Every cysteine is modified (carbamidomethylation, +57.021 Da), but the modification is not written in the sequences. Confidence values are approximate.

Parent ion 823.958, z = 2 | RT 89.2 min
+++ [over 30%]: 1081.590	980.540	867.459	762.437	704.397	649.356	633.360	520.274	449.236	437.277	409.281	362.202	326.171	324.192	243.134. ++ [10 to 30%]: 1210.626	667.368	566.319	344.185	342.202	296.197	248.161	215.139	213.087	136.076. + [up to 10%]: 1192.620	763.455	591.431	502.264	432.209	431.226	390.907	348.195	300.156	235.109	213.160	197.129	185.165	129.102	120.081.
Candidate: [Gln->pyro-Glu]-QLVLETLYALASNTK (prob. 99%)
Formula: C75H123N17O24
Calculated mass: 1645.8927 Da
Intensity explained: 90%
Bonds covered: 11 of 14
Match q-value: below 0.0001
Organism: Mus musculus
Neutral mass: 1645.901 Da
Residues the ladder does not order: Q1-V3, T14-K15
Peak identities:
| m/z | ion |
|---|---|
| 129.102 | y1-H2O |
| 136.076 | imm(Y) |
| 185.165 | internal LV-CO |
| 197.129 | a2 |
| 213.160 | internal LV |
| 215.139 | internal TL |
| 235.109 | internal YA |
| 243.134 | internal LE |
| 248.161 | y2 |
| 296.197 | a3 |
| 324.192 | b3 |
| 342.202 | internal VLE |
| 344.185 | y7-NH3++ |
| 362.202 | y3 |
| 409.281 | a4 |
| 431.226 | y4-H2O |
| 432.209 | y4-NH3 |
| 437.277 | b4 |
| 449.236 | y4 |
| 502.264 | y5-H2O |
| 520.274 | y5 |
| 566.319 | b5 |
| 633.360 | y6 |
| 649.356 | b6-H2O |
| 667.368 | b6 |
| 704.397 | y7 |
| 762.437 | b7-H2O |
| 867.459 | y8 |
| 980.540 | y9 |
| 1081.590 | y10 |
| 1192.620 | y11-H2O |
| 1210.626 | y11 |

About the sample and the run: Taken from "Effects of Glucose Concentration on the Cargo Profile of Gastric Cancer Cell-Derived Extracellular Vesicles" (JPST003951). The sample comes from Mus musculus. Recorded for this sample: strain: GAN-KP gastric cancer cells; material: extracellular vesicles from conditioned medium. The digest was prepared with trypsin. Measurements were performed with Q Exactive as the instrument.